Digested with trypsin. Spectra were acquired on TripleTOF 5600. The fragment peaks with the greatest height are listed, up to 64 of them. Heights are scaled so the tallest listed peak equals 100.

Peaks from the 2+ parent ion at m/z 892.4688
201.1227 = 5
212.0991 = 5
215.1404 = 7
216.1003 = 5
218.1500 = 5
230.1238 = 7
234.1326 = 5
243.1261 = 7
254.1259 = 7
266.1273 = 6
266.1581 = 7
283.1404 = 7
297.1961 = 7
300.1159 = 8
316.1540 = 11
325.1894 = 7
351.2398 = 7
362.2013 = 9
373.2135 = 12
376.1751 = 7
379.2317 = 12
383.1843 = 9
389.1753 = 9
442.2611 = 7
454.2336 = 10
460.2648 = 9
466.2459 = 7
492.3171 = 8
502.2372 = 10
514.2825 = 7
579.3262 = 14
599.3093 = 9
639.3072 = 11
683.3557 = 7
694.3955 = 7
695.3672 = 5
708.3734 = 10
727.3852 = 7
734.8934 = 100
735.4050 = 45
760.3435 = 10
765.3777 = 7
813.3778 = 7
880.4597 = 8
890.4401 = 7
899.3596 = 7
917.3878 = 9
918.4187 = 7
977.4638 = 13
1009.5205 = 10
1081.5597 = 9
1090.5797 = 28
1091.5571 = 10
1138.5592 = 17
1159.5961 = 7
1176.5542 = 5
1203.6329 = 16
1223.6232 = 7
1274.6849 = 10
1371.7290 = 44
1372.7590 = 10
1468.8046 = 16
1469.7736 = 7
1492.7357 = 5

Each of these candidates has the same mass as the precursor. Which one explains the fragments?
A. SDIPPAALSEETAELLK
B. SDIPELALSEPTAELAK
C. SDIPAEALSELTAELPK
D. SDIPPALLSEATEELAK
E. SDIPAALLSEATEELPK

Option D. Per candidate, the matched b and y ions number 6 for A, 5 for B, 4 for C, 10 for D and 4 for E.

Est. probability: 0.99
Interpreted peaks:
| m/z | ion |
|---|---|
| 734.8934 | y14²⁺ |
| 1371.7290 | y13 |
| 1090.5797 | y10 |
| 1468.8046 | y14 |
| 1203.6329 | y11 |
| 977.4638 | y9 |
| 379.2317 | int IPPA |
| 316.1540 | b3 |
| 1274.6849 | y12 |
| 492.3171 | int PPALL |
| 442.2611 | y4-H2O |
| 890.4401 | y8 |
| 201.1227 | y2-NH3 |
| 218.1500 | y2 |